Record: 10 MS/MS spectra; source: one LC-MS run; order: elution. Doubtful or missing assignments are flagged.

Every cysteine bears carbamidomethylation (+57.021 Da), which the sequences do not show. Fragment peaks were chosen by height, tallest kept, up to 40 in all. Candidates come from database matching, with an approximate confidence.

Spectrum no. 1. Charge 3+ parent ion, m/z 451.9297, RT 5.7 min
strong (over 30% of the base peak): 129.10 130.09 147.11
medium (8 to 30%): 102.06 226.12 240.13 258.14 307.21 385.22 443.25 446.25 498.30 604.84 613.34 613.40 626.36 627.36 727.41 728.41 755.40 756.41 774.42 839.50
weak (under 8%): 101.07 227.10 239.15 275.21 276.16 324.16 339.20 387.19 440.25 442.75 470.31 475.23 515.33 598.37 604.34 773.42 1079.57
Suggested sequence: KEEKPEPQIKK (0.99)
Formula: C60H104N16O19 | Calculated mass: 1352.7664 Da | From protein: Triadin (TRDN, Q13061) | Measured neutral mass: 1352.767 Da
Assignments:
147.11	y1
275.21	y2
613.40	y5
307.21	y5++
839.50	y7
613.34	y10++
258.14	b2
387.19	b3
1079.57	b9
604.34	b10++
129.10	y1-H2O
130.09	y1-NH3
604.84	y10-NH3++
240.13	b2-H2O
475.23	b8-NH3++
446.25	parent-NH3+++
324.16	int(PEP)
339.20	int(PQI)
101.07	Imm-Q
102.06	Imm-E

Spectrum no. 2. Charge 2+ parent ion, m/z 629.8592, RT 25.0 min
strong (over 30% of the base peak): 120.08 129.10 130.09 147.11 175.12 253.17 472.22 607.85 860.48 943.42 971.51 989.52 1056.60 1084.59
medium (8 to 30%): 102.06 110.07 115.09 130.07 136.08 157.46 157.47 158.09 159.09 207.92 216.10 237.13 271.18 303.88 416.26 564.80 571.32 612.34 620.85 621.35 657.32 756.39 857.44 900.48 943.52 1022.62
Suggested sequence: LRETETLGALR (0.99)
Formula: C53H95N17O18 | Calculated mass: 1257.7041 Da | From protein: EVI5-like protein (EVI5L, Q96CN4) | Measured neutral mass: 1257.704 Da
Assignments:
175.12	y1
416.26	y4
860.48	y8
989.52	y9
900.48	b8
971.51	b9
1084.59	b10
158.09	y1-NH3
271.18	y2-NH3
564.80	y10-NH3++
253.17	b2-NH3
943.52	a9
1056.60	a10
620.85	parent-H2O++
621.35	parent-NH3++
102.06	Imm-E

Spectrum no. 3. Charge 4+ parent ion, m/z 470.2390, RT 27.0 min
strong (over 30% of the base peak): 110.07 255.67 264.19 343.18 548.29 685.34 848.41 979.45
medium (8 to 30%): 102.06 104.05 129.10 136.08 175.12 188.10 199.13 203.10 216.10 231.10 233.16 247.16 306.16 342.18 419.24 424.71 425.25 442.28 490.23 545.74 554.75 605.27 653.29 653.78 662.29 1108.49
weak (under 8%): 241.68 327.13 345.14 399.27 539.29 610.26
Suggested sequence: KKNAINTEMYHEIMR (0.99)
Formula: C80H132N24O24S2 | Calculated mass: 1876.9288 Da | From protein: Enoyl-CoA delta isomerase 2 (ECI2, O75521) | Measured neutral mass: 1876.927 Da
Assignments:
175.12	y1
306.16	y2
419.24	y3
548.29	y4
685.34	y5
343.18	y5++
848.41	y6
424.71	y6++
979.45	y7
490.23	y7++
1108.49	y8
554.75	y8++
605.27	y9++
662.29	y10++
129.10	b2++
442.28	b4
545.74	y8-H2O++
653.29	y10-H2O++
653.78	y10-NH3++
425.25	b4-NH3
188.10	int(NT-CO)
203.10	int(TE-CO)
216.10	int(NT)
231.10	int(TE)
327.13	int(NTE-H2O)
345.14	int(NTE)
102.06	Imm-E
104.05	Imm-M
110.07	Imm-H
136.08	Imm-Y

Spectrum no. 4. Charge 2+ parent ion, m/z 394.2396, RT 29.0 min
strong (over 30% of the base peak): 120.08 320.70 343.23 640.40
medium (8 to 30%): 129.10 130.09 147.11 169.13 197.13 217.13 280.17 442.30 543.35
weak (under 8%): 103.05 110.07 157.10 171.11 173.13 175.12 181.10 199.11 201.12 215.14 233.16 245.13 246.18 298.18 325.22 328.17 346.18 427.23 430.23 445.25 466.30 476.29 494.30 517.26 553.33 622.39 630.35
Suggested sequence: FPTVPVK (0.99)
Formula: C39H62N8O9 | Calculated mass: 786.4640 Da | From protein: Myomesin-1 (MYOM1, P52179) | Measured neutral mass: 786.465 Da
Assignments:
147.11	y1
246.18	y2
343.23	y3
442.30	y4
543.35	y5
640.40	y6
320.70	y6++
245.13	b2
346.18	b3
445.25	b4
129.10	y1-H2O
130.09	y1-NH3
325.22	y3-H2O
622.39	y6-H2O
328.17	b3-H2O
427.23	b4-H2O
217.13	a2
169.13	int(VP-CO)
171.11	int(PT-CO)
173.13	int(TV-CO)
181.10	int(PT-H2O)
197.13	int(VP)
199.11	int(PT)
201.12	int(TV)
280.17	int(PTV-H2O)
298.18	int(PTV)
494.30	int(PTVPV)
120.08	Imm-F

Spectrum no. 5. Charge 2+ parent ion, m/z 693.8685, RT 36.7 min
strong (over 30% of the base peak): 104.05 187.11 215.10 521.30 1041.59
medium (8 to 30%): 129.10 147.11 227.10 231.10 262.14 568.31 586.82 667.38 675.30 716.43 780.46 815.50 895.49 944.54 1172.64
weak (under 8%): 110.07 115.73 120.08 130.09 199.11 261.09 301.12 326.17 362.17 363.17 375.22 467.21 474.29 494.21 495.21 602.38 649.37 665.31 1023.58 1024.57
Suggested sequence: DVMPEVNKVLDK (0.99)
Formula: C60H103N15O20S | Calculated mass: 1385.7225 Da | From protein: Glucose-6-phosphate isomerase (GPI, P06744) | Measured neutral mass: 1385.722 Da
Assignments:
147.11	y1
262.14	y2
375.22	y3
474.29	y4
602.38	y5
716.43	y6
815.50	y7
944.54	y8
1041.59	y9
521.30	y9++
1172.64	y10
586.82	y10++
215.10	b2
129.10	y1-H2O
130.09	y1-NH3
1023.58	y9-H2O
1024.57	y9-NH3
187.11	a2
199.11	int(PE-CO)
227.10	int(PE)
326.17	int(PEV)
568.31	int(PEVNK)
667.38	int(PEVNKV)
104.05	Imm-M

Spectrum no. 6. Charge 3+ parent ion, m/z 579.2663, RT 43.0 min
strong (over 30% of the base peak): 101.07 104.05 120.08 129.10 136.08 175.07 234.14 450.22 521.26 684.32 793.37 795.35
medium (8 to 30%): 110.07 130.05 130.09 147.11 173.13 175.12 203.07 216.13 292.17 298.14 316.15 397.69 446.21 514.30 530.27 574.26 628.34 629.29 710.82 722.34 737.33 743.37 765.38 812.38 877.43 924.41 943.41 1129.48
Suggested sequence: DSLYKDAMQYASESK (0.99)
Formula: C74H114N18O28S | Calculated mass: 1734.7771 Da | From protein: Clathrin heavy chain 1 (CLTC, Q00610) | Measured neutral mass: 1734.777 Da
Assignments:
147.11	y1
234.14	y2
450.22	y4
521.26	y5
684.32	y6
812.38	y7
943.41	y8
1129.48	y10
629.29	y11++
710.82	y12++
203.07	b2
316.15	b3
722.34	b6
793.37	b7
924.41	b8
129.10	y1-H2O
130.09	y1-NH3
216.13	y2-H2O
397.69	y7-H2O++
298.14	b3-H2O
175.07	a2
292.17	int(YK)
446.21	int(KDAM)
101.07	Imm-Q
104.05	Imm-M
136.08	Imm-Y
Further peaks fit a co-eluting peptide: HQLTEVGLLDNPELR, 3+, precursor 578.64. Ions: y1 175.12, y4 514.30, y5 628.34, y6 743.37, b7 765.38

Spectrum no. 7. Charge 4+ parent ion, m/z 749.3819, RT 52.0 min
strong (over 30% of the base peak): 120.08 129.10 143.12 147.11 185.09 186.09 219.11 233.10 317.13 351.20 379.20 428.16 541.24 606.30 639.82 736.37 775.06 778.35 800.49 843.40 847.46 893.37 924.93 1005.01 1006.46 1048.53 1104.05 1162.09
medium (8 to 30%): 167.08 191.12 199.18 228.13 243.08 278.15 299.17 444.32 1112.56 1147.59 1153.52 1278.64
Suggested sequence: EMGQLIVQSAEDPEKSESHVIQDIALK (0.90)
Formula: C128H212N34O46S | Calculated mass: 2993.5016 Da | From protein: DENN domain-containing protein 10 (DENND10, Q8TCE6) | Measured neutral mass: 2993.498 Da
Assignments:
147.11	y1
444.32	y4
800.49	y7
847.46	y15++
1005.01	y18++
1048.53	y19++
1112.56	y20++
1162.09	y21++
775.06	y21+++
129.10	y1-H2O
1104.05	y20-NH3++
243.08	b2-H2O
428.16	b4-H2O
541.24	b5-H2O
233.10	a2
299.17	int(GQL)
317.13	int(MGQ)

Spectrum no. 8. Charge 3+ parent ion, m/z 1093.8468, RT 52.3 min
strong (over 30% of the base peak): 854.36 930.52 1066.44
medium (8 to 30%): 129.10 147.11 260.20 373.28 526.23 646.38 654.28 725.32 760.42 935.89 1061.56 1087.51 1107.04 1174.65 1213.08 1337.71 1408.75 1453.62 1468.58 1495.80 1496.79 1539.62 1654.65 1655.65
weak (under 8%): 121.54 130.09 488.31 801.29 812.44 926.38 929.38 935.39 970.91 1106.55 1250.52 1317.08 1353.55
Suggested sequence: [-17.0265]-QREEQAEPDGTEVADKAGYLM[+15.9949]GLNSAEMLK (0.75) / [-17.0265]-QREEQAEPDGTEVADKAGYLMGLNSAEM[+15.9949]LK (0.10)
Localization is not certain.
From protein: Myosin-13 (MYH13, Q9UKX3) | Measured neutral mass: 3278.519 Da
Assignments under the best match:
147.11	y1
260.20	y2
526.23	b4
654.28	b5
725.32	b6
854.36	b7
1066.44	b9
1353.55	b12
129.10	y1-H2O
130.09	y1-NH3

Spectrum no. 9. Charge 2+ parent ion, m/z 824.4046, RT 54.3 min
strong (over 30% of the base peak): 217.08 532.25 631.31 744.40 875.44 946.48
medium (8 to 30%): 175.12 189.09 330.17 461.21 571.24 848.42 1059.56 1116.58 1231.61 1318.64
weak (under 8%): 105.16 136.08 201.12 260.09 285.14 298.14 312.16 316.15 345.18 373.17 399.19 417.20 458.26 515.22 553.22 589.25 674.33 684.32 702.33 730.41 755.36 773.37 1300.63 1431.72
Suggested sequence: SELSDGIAMLVAGNDR (0.99)
Formula: C67H114N20O26S | Calculated mass: 1646.7934 Da | From protein: Tripartite motif-containing protein 54 (TRIM54, Q9BYV2) | Measured neutral mass: 1646.795 Da
Assignments:
175.12	y1
461.21	y4
532.25	y5
631.31	y6
744.40	y7
875.44	y8
946.48	y9
1059.56	y10
1231.61	y12
1318.64	y13
1431.72	y14
217.08	b2
330.17	b3
417.20	b4
589.25	b6
702.33	b7
773.37	b8
515.22	y5-NH3
1300.63	y13-H2O
312.16	b3-H2O
399.19	b4-H2O
571.24	b6-H2O
684.32	b7-H2O
755.36	b8-H2O
189.09	a2
674.33	a7
201.12	int(LS)
260.09	int(SDG)
298.14	int(LSD-H2O)
316.15	int(LSD)
373.17	int(LSDG)

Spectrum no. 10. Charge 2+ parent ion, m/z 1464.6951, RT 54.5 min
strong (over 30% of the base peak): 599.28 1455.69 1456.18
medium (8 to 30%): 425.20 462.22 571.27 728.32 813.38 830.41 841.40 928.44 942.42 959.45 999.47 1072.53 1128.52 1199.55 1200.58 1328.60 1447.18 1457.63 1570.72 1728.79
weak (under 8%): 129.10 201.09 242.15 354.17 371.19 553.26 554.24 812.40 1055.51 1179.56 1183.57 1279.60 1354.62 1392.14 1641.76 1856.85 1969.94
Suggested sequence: QLEAEKMELQSALEEAEASLEHEEGK (0.99)
Formula: C122H198N32O49S | Calculated mass: 2927.3706 Da | From protein: Myosin-7 (MYH7, P12883) | Measured neutral mass: 2927.376 Da
Assignments:
462.22	y4
599.28	y5
728.32	y6
841.40	y7
928.44	y8
999.47	y9
1128.52	y10
1199.55	y11
1328.60	y12
1457.63	y13
1570.72	y14
1641.76	y15
1728.79	y16
1856.85	y17
1969.94	y18
1179.56	y21++
1279.60	y23++
242.15	b2
371.19	b3
571.27	b5
830.41	b7
959.45	b8
1072.53	b9
129.10	y1-H2O
1392.14	y25-NH3++
354.17	b3-NH3
425.20	b4-NH3
553.26	b5-H2O
554.24	b5-NH3
812.40	b7-H2O
813.38	b7-NH3
942.42	b8-NH3
1055.51	b9-NH3
1183.57	b10-NH3
1354.62	b24-NH3++
1455.69	parent-H2O++
1456.18	parent-NH3++
201.09	int(EA)

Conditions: Sample: Homo sapiens. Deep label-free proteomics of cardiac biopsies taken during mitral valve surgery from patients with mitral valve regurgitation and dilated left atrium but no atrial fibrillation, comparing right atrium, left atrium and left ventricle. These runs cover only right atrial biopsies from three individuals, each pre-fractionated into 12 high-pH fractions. The sample: material: right atrium biopsy; clinical group: mitral valve regurgitation; fraction: 7. Proteolytic enzyme: trypsin. Instrument: Q Exactive, HCD.